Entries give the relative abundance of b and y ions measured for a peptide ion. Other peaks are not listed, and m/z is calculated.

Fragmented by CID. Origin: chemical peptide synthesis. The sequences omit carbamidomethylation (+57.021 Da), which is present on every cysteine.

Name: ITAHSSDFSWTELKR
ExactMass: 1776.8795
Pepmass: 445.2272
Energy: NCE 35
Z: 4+
peaks:
- [139.438, 0.01, "y3³⁺"]
- [152.111, 0.08, "y2²⁺"]
- [175.119, 0.11, "y1"]
- [212.121, 0.10, "b4²⁺"]
- [215.139, 0.70, "b2"]
- [216.134, 0.11, "y5³⁺"]
- [255.637, 0.09, "b5²⁺"]
- [273.174, 0.04, "y4²⁺"]
- [278.161, 0.03, "y6³⁺"]
- [286.176, 0.01, "b3"]
- [299.153, 0.06, "b6²⁺"]
- [303.214, 0.11, "y2"]
- [307.171, 0.09, "y7³⁺"]
- [323.698, 0.16, "y5²⁺"]
- [356.194, 0.07, "y8³⁺"]
- [356.667, 0.37, "b7²⁺"]
- [394.536, 0.06, "y9³⁺"]
- [416.298, 0.73, "y3"]
- [416.737, 0.73, "y6²⁺"]
- [423.235, 0.22, "b4"]
- [430.201, 0.16, "b8²⁺"]
- [452.558, 0.03, "y11³⁺"]
- [460.253, 0.97, "y7²⁺"]
- [473.717, 0.07, "b9²⁺"]
- [510.267, 0.52, "b5"]
- [533.788, 0.61, "y8²⁺"]
- [535.263, 0.11, "b14³⁺"]
- [545.341, 0.22, "y4"]
- [591.301, 0.71, "y9²⁺"]
- [597.299, 0.05, "b6"]
- [617.280, 0.04, "b11²⁺"]
- [634.817, 0.29, "y10²⁺"]
- [646.388, 0.23, "y5"]
- [678.333, 1.00, "y11²⁺"]
- [681.802, 0.03, "b12²⁺"]
- [712.326, 0.13, "b7"]
- [738.344, 0.02, "b13²⁺"]
- [746.863, 0.21, "y12²⁺"]
- [782.381, 0.01, "y13²⁺"]
- [832.468, 0.05, "y6"]
- [832.905, 0.05, "y14²⁺"]
- [859.394, 0.02, "b8"]
- [919.500, 0.03, "y7"]
- [946.427, 0.01, "b9"]
- [1132.506, 0.01, "b10"]
- [1362.596, 0.01, "b12"]

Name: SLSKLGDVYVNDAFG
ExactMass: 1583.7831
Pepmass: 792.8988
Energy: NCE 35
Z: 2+
peaks:
- [223.108, 0.03, "y2"]
- [288.155, 0.02, "b3"]
- [294.145, 0.04, "y3"]
- [351.195, 0.01, "b7²⁺"]
- [409.172, 0.03, "y4"]
- [416.250, 0.08, "b4"]
- [482.261, 0.01, "b9²⁺"]
- [523.215, 0.24, "y5"]
- [529.334, 0.15, "b5"]
- [586.356, 0.15, "b6"]
- [622.283, 0.32, "y6"]
- [646.330, 0.15, "b12²⁺"]
- [649.325, 0.04, "y12²⁺"]
- [681.849, 0.25, "b13²⁺"]
- [692.841, 0.54, "y13²⁺"]
- [701.383, 0.25, "b7"]
- [749.383, 0.04, "y14²⁺"]
- [755.383, 1.00, "b14²⁺"]
- [785.346, 0.01, "y7"]
- [800.451, 0.81, "b8"]
- [884.415, 0.14, "y8"]
- [963.515, 0.67, "b9"]
- [999.442, 0.06, "y9"]
- [1056.463, 0.13, "y10"]
- [1062.583, 0.85, "b10"]
- [1169.547, 0.14, "y11"]
- [1176.626, 0.19, "b11"]
- [1291.653, 0.15, "b12"]
- [1297.642, 0.04, "y12"]
- [1362.690, 0.60, "b13"]
- [1384.674, 0.07, "y13"]

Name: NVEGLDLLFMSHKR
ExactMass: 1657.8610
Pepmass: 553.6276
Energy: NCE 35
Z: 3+
peaks:
- [175.119, 0.01, "y1"]
- [214.119, 0.06, "b2"]
- [220.640, 0.01, "y3²⁺"]
- [264.156, 0.01, "y4²⁺"]
- [303.214, 0.01, "y2"]
- [343.161, 0.03, "b3"]
- [400.183, 0.01, "b4"]
- [403.211, 0.01, "y6²⁺"]
- [440.273, 0.01, "y3"]
- [513.267, 0.01, "b5"]
- [527.305, 0.02, "y4"]
- [573.808, 0.02, "y9²⁺"]
- [628.294, 0.01, "b6"]
- [630.350, 0.01, "y10²⁺"]
- [658.861, 0.08, "y11²⁺"]
- [678.834, 0.01, "b12²⁺"]
- [723.382, 1.00, "y12²⁺"]
- [741.378, 0.01, "b7"]
- [742.882, 0.01, "b13²⁺"]
- [772.916, 0.02, "y13²⁺"]
- [805.414, 0.01, "y6"]
- [854.462, 0.01, "b8"]
- [918.498, 0.01, "y7"]
- [1001.530, 0.01, "b9"]
- [1031.582, 0.01, "y8"]

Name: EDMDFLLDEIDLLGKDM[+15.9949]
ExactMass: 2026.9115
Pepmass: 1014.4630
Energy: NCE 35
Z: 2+
peaks:
- [376.117, 0.14, "b3"]
- [409.175, 0.25, "y3"]
- [466.197, 0.78, "y4"]
- [491.144, 0.04, "b4"]
- [525.263, 0.04, "y9²⁺"]
- [579.281, 0.61, "y5"]
- [639.318, 0.19, "y11²⁺"]
- [692.365, 0.39, "y6"]
- [751.297, 0.31, "b6"]
- [769.395, 0.32, "y13²⁺"]
- [807.392, 0.85, "y7"]
- [864.381, 0.91, "b7"]
- [874.427, 0.03, "b15²⁺"]
- [892.428, 1.00, "y15²⁺"]
- [920.476, 0.39, "y8"]
- [931.940, 0.39, "b16²⁺"]
- [949.942, 0.43, "y16²⁺"]
- [979.408, 0.58, "b8"]
- [1049.518, 0.21, "y9"]
- [1108.450, 0.28, "b9"]
- [1164.545, 0.51, "y10"]
- [1221.534, 0.33, "b10"]
- [1277.629, 0.60, "y11"]
- [1336.561, 0.21, "b11"]
- [1390.713, 0.16, "y12"]
- [1537.782, 0.10, "y13"]
- [1562.729, 0.36, "b13"]
- [1619.751, 0.16, "b14"]
- [1747.846, 0.03, "b15"]
- [1862.873, 0.18, "b16"]

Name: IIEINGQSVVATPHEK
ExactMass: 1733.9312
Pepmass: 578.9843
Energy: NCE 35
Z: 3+
peaks:
- [207.111, 0.01, "y3²⁺"]
- [227.175, 0.12, "b2"]
- [255.637, 0.01, "y4²⁺"]
- [276.155, 0.01, "y2"]
- [306.161, 0.01, "y5²⁺"]
- [341.680, 0.01, "y6²⁺"]
- [356.218, 0.04, "b3"]
- [391.214, 0.01, "y7²⁺"]
- [413.214, 0.01, "y3"]
- [469.302, 0.03, "b4"]
- [484.264, 0.01, "y9²⁺"]
- [510.267, 0.04, "y4"]
- [548.293, 0.01, "y10²⁺"]
- [583.345, 0.01, "b5"]
- [611.315, 0.03, "y5"]
- [633.826, 0.07, "y12²⁺"]
- [640.366, 0.01, "b6"]
- [682.352, 0.05, "y6"]
- [690.367, 0.21, "y13²⁺"]
- [730.399, 0.01, "b14²⁺"]
- [754.889, 1.00, "y14²⁺"]
- [768.425, 0.02, "b7"]
- [781.420, 0.05, "y7"]
- [794.920, 0.01, "b15²⁺"]
- [811.431, 0.12, "y15²⁺"]
- [855.457, 0.01, "b8"]
- [880.489, 0.01, "y8"]
- [954.525, 0.01, "b9"]
- [967.521, 0.01, "y9"]
- [1053.594, 0.01, "b10"]
- [1095.579, 0.01, "y10"]
- [1124.631, 0.01, "b11"]
- [1152.601, 0.01, "y11"]
- [1225.679, 0.01, "b12"]
- [1266.644, 0.01, "y12"]

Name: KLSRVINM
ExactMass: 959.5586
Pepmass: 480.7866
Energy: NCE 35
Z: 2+
peaks:
- [150.058, 0.35, "y1"]
- [242.186, 0.06, "b2"]
- [243.163, 0.02, "b4²⁺"]
- [264.101, 0.25, "y2"]
- [292.698, 0.01, "b5²⁺"]
- [329.218, 0.09, "b3"]
- [349.240, 0.12, "b6²⁺"]
- [360.197, 0.03, "y6²⁺"]
- [377.185, 0.05, "y3"]
- [406.261, 0.26, "b7²⁺"]
- [485.319, 0.02, "b4"]
- [584.388, 0.13, "b5"]
- [632.355, 0.05, "y5"]
- [697.472, 0.50, "b6"]
- [719.387, 0.96, "y6"]
- [811.515, 0.12, "b7"]
- [832.471, 1.00, "y7"]

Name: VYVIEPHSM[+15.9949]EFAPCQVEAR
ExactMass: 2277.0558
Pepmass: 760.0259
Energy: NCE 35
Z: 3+
peaks:
- [246.156, 0.02, "y2"]
- [263.139, 0.12, "b2"]
- [362.207, 0.08, "b3"]
- [375.199, 0.02, "y3"]
- [381.682, 0.01, "y6²⁺"]
- [430.208, 0.20, "y7²⁺"]
- [463.243, 0.01, "b8²⁺"]
- [465.727, 0.03, "y8²⁺"]
- [474.267, 0.02, "y4"]
- [475.292, 0.06, "b4"]
- [601.282, 0.02, "b10²⁺"]
- [602.326, 0.03, "y5"]
- [603.782, 0.01, "y10²⁺"]
- [604.334, 0.07, "b5"]
- [674.816, 0.05, "b11²⁺"]
- [677.300, 0.02, "y11²⁺"]
- [701.387, 0.03, "b6"]
- [710.334, 0.13, "b12²⁺"]
- [720.816, 0.01, "y12²⁺"]
- [789.345, 0.02, "y13²⁺"]
- [837.872, 0.26, "y14²⁺"]
- [838.876, 0.06, "b14²⁺"]
- [859.409, 0.33, "y7"]
- [902.393, 0.20, "y15²⁺"]
- [902.905, 0.20, "b15²⁺"]
- [930.446, 0.06, "y8"]
- [952.440, 0.02, "b16²⁺"]
- [958.935, 0.62, "y16²⁺"]
- [1008.469, 1.00, "y17²⁺"]
- [1016.961, 0.02, "b17²⁺"]
- [1052.479, 0.02, "b18²⁺"]
- [1072.513, 0.01, "b9"]
- [1077.515, 0.01, "y9"]
- [1090.001, 0.04, "y18²⁺"]
- [1201.556, 0.01, "b10"]
- [1206.557, 0.01, "y10"]
- [1348.624, 0.01, "b11"]
- [1419.661, 0.10, "b12"]
- [1674.736, 0.01, "y14"]

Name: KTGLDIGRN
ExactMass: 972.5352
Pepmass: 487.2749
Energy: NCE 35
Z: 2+
peaks:
- [230.137, 0.07, "y4²⁺"]
- [230.150, 0.07, "b2"]
- [258.145, 0.01, "b5²⁺"]
- [287.171, 0.02, "b3"]
- [289.162, 0.01, "y2"]
- [343.198, 0.02, "b7²⁺"]
- [344.193, 0.01, "y6²⁺"]
- [346.183, 0.13, "y3"]
- [400.255, 0.09, "b4"]
- [421.248, 0.41, "b8²⁺"]
- [423.227, 0.05, "y8²⁺"]
- [459.267, 0.78, "y4"]
- [515.282, 0.35, "b5"]
- [574.294, 0.28, "y5"]
- [628.366, 0.07, "b6"]
- [685.388, 0.02, "b7"]
- [687.378, 0.06, "y6"]
- [744.400, 0.63, "y7"]
- [841.489, 0.03, "b8"]
- [845.448, 1.00, "y8"]

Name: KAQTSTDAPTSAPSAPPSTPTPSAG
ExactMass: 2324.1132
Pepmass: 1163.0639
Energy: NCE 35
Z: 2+
peaks:
- [328.198, 0.01, "b3"]
- [331.161, 0.01, "y4"]
- [429.246, 0.01, "b4"]
- [432.209, 0.01, "y5"]
- [516.278, 0.01, "b5"]
- [529.262, 0.06, "y6"]
- [580.283, 0.01, "b12²⁺"]
- [617.325, 0.01, "b6"]
- [630.309, 0.02, "y7"]
- [672.326, 0.01, "b14²⁺"]
- [717.341, 0.01, "y8"]
- [732.352, 0.06, "b7"]
- [756.370, 0.01, "b16²⁺"]
- [803.389, 0.10, "b8"]
- [814.394, 0.03, "y9"]
- [848.413, 0.01, "b18²⁺"]
- [898.937, 0.01, "b19²⁺"]
- [900.442, 0.01, "b9"]
- [911.447, 1.00, "y10"]
- [947.463, 0.01, "b20²⁺"]
- [982.484, 0.08, "y11"]
- [997.987, 0.03, "b21²⁺"]
- [1001.490, 0.03, "b10"]
- [1046.513, 0.01, "b22²⁺"]
- [1069.516, 0.01, "y12"]
- [1088.522, 0.07, "b11"]
- [1090.029, 0.02, "b23²⁺"]
- [1125.548, 0.03, "b24²⁺"]
- [1166.569, 0.01, "y13"]
- [1237.606, 0.06, "y14"]
- [1256.612, 0.01, "b13"]
- [1324.638, 0.02, "y15"]
- [1343.644, 0.05, "b14"]
- [1414.681, 0.80, "b15"]
- [1425.686, 0.01, "y16"]
- [1511.734, 0.02, "b16"]
- [1522.738, 0.13, "y17"]
- [1593.776, 0.05, "y18"]
- [1608.786, 0.01, "b17"]
- [1695.818, 0.03, "b18"]
- [1708.802, 0.01, "y19"]
- [1796.866, 0.11, "b19"]
- [1809.850, 0.01, "y20"]
- [1893.919, 0.01, "b20"]
- [1896.882, 0.01, "y21"]
- [1994.967, 0.03, "b21"]
- [1997.930, 0.01, "y22"]

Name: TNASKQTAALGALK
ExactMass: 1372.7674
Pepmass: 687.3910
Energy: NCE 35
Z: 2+
peaks:
- [216.098, 0.18, "b2"]
- [260.197, 0.13, "y2"]
- [287.135, 0.17, "b3"]
- [322.211, 0.04, "y7²⁺"]
- [331.234, 0.07, "y3"]
- [366.188, 0.05, "b7²⁺"]
- [374.167, 0.22, "b4"]
- [388.255, 0.31, "y4"]
- [401.706, 0.04, "b8²⁺"]
- [437.225, 0.03, "b9²⁺"]
- [500.811, 0.13, "y10²⁺"]
- [501.340, 0.35, "y5"]
- [502.262, 0.25, "b5"]
- [522.278, 0.16, "b11²⁺"]
- [544.327, 0.23, "y11²⁺"]
- [557.796, 0.13, "b12²⁺"]
- [572.377, 0.29, "y6"]
- [579.846, 0.51, "y12²⁺"]
- [614.338, 0.09, "b13²⁺"]
- [630.321, 0.45, "b6"]
- [636.867, 0.17, "y13²⁺"]
- [643.414, 1.00, "y7"]
- [731.368, 0.07, "b7"]
- [744.461, 0.68, "y8"]
- [802.405, 0.16, "b8"]
- [872.520, 0.97, "y9"]
- [873.442, 0.54, "b9"]
- [986.527, 0.18, "b10"]
- [1000.615, 0.38, "y10"]
- [1043.548, 0.09, "b11"]
- [1087.647, 0.35, "y11"]
- [1114.585, 0.23, "b12"]
- [1158.684, 0.18, "y12"]
- [1227.669, 0.28, "b13"]
- [1272.727, 0.02, "y13"]